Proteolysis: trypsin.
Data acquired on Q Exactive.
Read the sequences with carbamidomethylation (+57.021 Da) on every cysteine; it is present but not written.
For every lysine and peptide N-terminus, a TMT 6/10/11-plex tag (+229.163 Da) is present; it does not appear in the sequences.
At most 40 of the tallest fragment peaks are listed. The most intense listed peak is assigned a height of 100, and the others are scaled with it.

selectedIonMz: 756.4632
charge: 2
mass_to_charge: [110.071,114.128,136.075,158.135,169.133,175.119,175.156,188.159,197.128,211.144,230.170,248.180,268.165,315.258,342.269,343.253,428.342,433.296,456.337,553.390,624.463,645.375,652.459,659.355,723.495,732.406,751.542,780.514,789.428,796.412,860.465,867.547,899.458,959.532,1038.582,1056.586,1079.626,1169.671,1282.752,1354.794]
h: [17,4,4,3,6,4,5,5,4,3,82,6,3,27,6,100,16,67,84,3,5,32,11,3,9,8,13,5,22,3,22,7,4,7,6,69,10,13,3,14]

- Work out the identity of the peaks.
  b1 (343.253) | b2 (456.337) | cleaved tag (230.170) | y9 (1056.586) | y2 (433.296) | y4 (645.375) | a1 (315.258) | y6 (789.428) | y7 (860.465) | a2 (428.342) | y10 (1169.671) | b4 (652.459) | b9 (1079.626) | b5 (723.495) | y5 (732.406) | b7 (867.547) | y8 (959.532) | y9-H2O (1038.582) | internal-PV-CO (169.133) | a4 (624.463) | b6 (780.514) | internal-PV (197.128) | internal-PVA (268.165) | b3 (553.390) | internal-LP (211.144)

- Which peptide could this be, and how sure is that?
  1) LLPVAGSPDGK (99%)

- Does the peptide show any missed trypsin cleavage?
  No, none.

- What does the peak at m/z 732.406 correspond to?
  m/z: 732.406 | Ion: y5 | Description: the last 5 residues (SPDGK), charge 1+